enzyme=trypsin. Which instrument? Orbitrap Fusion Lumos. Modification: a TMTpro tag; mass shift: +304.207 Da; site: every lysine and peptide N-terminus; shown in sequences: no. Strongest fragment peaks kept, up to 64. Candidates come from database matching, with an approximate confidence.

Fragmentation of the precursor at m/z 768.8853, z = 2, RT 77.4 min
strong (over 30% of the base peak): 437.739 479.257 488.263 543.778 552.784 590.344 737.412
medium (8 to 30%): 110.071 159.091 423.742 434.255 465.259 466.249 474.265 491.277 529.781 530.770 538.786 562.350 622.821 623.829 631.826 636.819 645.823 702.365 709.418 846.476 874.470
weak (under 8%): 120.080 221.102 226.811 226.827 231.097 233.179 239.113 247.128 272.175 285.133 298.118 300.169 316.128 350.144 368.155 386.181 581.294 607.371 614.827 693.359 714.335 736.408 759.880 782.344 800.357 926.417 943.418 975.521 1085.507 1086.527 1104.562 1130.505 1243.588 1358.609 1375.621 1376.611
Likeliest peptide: EGVFHTEWLD
Conf.: 99%
Alternative assignments: none
Modifications: only the fixed ones
Formula: C65[13C]7H102N14[15N]2O21
Calculated mass: 1535.7581 Da
Mass error: -1.3 ppm
Matched intensity: 77%
Neutral mass: 1535.756 Da
Peak labels: y2 = 247.128, y6 = 800.357, b1 = 434.255, b2 = 491.277, b3 = 590.344, b4 = 737.412, b5 = 874.470, b5(2+) = 437.739, b6 = 975.521, b6(2+) = 488.263, b7 = 1104.562, b7(2+) = 552.784, b8(2+) = 645.823, b9(2+) = 702.365, y6-H2O = 782.344, y9-H2O = 1085.507, b6-H2O(2+) = 479.257, b7-H2O(2+) = 543.778, b8-H2O(2+) = 636.819, b9-H2O(2+) = 693.359, a3 = 562.350, a4 = 709.418, a5 = 846.476, precursor-H2O(2+) = 759.880, int HT-H2O = 221.102, int TE = 231.097, int HT = 239.113, int WL-CO = 272.175, int FH = 285.133, int EW-H2O = 298.118, int WL = 300.169, int EW = 316.128, int HTE-H2O = 350.144, int HTE = 368.155, int FHT = 386.181, H immonium = 110.071, F immonium = 120.080, W immonium = 159.091